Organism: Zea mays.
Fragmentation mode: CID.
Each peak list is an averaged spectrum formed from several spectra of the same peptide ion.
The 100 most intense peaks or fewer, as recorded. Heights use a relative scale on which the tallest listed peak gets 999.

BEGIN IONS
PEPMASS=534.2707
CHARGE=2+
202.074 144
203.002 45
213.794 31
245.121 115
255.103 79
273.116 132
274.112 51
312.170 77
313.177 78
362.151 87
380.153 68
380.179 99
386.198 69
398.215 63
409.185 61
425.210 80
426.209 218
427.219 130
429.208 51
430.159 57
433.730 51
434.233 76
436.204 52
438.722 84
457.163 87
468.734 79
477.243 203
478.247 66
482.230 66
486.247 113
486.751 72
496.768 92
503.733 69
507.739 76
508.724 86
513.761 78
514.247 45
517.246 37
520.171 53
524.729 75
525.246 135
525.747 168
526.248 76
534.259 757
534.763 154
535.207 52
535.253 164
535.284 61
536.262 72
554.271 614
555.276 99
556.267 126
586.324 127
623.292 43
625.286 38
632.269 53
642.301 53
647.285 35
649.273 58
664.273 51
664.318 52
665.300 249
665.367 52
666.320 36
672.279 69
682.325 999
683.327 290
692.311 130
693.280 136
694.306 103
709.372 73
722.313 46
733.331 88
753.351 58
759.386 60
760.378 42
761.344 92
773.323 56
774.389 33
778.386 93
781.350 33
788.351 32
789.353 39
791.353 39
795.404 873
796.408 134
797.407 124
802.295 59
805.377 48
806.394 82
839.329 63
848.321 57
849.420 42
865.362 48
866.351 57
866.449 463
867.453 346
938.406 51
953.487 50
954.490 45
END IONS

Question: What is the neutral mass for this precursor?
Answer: Mass (neutral) 1066.527 Da, computed as (m/z − 1.00728) × 2.

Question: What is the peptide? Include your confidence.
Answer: NSAIQQNHR, secure

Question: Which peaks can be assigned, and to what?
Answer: 202.074 = b(2) | 245.121 = a(3) | 255.103 = b(3)-H2O | 273.116 = b(3) | 312.170 = y(2) | 313.177 = internal AIQ | 386.198 = b(4) | 398.215 = y(6)²⁺ | 409.185 = y(3)-NH3 | 425.210 = y(7)-NH3²⁺ | 426.209 = y(3) | 427.219 = y(3)+i | 433.730 = y(7)²⁺ | 468.734 = y(8)-NH3²⁺ | 477.243 = y(8)²⁺ | 514.247 = b(5) | 525.246 = precursor-H2O²⁺ | 525.747 = precursor-NH3²⁺ | 526.248 = precursor-NH3²⁺+i | 534.259 = precursor²⁺ | 534.763 = precursor²⁺+i | 536.262 = y(4)-H2O | 554.271 = y(4) | 555.276 = y(4)+i | 625.286 = b(6)-NH3 | 642.301 = b(6) | 665.300 = y(5)-NH3 | 682.325 = y(5) | 683.327 = y(5)+i | 778.386 = y(6)-NH3 | 795.404 = y(6) | 796.408 = y(6)+i | 797.407 = y(6)+2i | 849.420 = y(7)-NH3 | 866.449 = y(7) | 867.453 = y(7)+i | 953.487 = y(8) | 954.490 = y(8)+i

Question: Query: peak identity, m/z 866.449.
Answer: m/z 866.449 is assigned as y(7), that is, the last 7 residues (AIQQNHR), charge 1+.

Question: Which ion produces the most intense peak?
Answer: You are looking at y(5) at m/z 682.325, which corresponds to the last 5 residues (QQNHR), charge 1+.